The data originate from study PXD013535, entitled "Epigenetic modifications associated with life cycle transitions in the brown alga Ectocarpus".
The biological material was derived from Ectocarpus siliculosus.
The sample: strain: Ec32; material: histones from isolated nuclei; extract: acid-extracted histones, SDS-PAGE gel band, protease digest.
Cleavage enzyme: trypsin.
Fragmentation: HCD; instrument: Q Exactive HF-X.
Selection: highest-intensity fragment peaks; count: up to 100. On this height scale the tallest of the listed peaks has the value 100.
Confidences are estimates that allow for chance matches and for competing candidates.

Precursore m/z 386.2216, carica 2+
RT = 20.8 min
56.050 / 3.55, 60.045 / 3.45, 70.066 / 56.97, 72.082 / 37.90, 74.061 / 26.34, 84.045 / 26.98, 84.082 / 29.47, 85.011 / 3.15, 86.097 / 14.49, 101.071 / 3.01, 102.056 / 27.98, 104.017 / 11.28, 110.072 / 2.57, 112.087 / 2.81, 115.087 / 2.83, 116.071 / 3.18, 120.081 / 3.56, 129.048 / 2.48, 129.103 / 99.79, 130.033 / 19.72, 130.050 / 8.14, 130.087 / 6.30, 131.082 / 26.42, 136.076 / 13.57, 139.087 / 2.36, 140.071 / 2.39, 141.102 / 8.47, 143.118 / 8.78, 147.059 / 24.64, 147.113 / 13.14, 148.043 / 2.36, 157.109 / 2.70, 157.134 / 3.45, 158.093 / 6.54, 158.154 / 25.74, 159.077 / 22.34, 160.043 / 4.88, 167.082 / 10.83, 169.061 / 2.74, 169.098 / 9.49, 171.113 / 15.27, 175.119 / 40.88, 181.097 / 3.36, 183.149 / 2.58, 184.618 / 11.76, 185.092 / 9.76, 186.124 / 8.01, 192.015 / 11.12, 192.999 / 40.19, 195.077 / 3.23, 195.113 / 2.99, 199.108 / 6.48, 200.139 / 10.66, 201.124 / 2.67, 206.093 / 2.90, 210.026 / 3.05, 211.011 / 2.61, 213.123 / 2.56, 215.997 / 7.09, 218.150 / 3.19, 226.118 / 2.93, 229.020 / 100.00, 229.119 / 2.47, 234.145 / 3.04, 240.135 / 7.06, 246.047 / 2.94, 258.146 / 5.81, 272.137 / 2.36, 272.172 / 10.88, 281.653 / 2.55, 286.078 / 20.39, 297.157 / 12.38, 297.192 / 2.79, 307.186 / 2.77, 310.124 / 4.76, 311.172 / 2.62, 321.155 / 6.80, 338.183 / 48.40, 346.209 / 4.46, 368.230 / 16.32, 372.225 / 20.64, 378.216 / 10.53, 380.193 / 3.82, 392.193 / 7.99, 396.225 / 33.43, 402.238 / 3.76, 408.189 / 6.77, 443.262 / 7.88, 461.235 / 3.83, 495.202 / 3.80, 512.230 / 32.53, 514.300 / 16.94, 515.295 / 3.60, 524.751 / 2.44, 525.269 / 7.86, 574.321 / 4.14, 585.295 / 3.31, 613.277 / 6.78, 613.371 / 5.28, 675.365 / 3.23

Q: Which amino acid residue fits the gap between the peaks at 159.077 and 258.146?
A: The peaks are 99.069 apart, matching valine (V) with residue mass 99.068.

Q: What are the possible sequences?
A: SAVAAPGAK
Conf.: 0.99
Other candidates: n/a

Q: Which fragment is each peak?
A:
60.045 → a1
70.066 → immonium P
72.082 → immonium V
84.082 → immonium K-NH3
129.103 → y1-H2O
130.087 → y1-NH3
131.082 → a2
147.113 → y1
159.077 → b2
200.139 → y2-H2O
201.124 → y2-NH3
218.150 → y2
240.135 → b3-H2O
258.146 → b3
307.186 → y7++
311.172 → b4-H2O
372.225 → y4
443.262 → y5
514.300 → y6
613.371 → y7

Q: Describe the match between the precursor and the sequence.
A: Error in ppm: 0.0 (calculated m/z 386.2216).